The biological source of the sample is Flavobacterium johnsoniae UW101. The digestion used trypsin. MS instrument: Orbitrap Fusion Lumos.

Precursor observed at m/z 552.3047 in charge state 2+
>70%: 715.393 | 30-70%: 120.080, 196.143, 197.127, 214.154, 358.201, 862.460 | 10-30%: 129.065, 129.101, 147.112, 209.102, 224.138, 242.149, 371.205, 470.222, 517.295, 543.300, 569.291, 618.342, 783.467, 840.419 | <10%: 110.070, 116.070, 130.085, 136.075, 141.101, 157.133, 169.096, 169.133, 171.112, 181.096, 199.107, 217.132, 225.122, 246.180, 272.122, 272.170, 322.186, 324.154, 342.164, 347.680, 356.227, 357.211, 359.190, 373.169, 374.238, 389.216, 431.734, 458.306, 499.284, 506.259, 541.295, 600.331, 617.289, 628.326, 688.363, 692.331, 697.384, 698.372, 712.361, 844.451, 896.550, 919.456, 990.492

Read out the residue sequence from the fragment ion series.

Precursor record: m/z 552.3047 | charge 2+ | neutral mass 1102.595 Da.

The y series is read from the C-terminus and starts from water plus a proton (19.018):
y1 147.112: +128.094 = K
y2 246.180: +99.068 = V
y3 374.238: +128.058 = Q
y4 517.295: +143.057 = E(+14.02)
y5 618.342: +101.047 = T
y6 715.393: +97.051 = P
y7 862.460: +147.067 = F
MH+ - last y ion: 241.14 = tentatively L/I + Q, order unknown

In the b series, reading runs from the N-terminus and begins at a proton (1.007):
b2 242.149: +241.142 = tentatively L/I + Q, order unknown
b3 389.216: +147.067 = F

These steps get as far as [gap 241.142]FPTE(+14.02)QVK, leaving the gaps open.

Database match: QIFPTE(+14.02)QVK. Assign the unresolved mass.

Gap 241.142 -> QI (241.143)
Peptide mass: 1102.602 Da (calculated).

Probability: 0.90
Interpreted peaks: 147.112 is y1, 246.180 is y2, 374.238 is y3, 517.295 is y4, 618.342 is y5, 715.393 is y6, 358.201 is y6(2+), 862.460 is y7, 431.734 is y7(2+), 242.149 is b2, 389.216 is b3, 129.101 is y1-18, 130.085 is y1-17, 356.227 is y3-18, 357.211 is y3-17, 499.284 is y4-18, 600.331 is y5-18, 697.384 is y6-18, 698.372 is y6-17, 844.451 is y7-18, 224.138 is b2-18, 225.122 is b2-17, 371.205 is b3-18, 712.361 is b6-18, 840.419 is b7-18, 214.154 is a2, 543.300 is parent-18(2+), 171.112 is internal PT-28, 181.096 is internal PT-18, 199.107 is internal PT, 272.122 is internal E(+14.02)Q, 324.154 is internal PTE(+14.02)-18, 342.164 is internal PTE(+14.02), 373.169 is internal TE(+14.02)Q, 470.222 is internal PTE(+14.02)Q, 569.291 is internal PTE(+14.02)QV, 120.080 is immonium F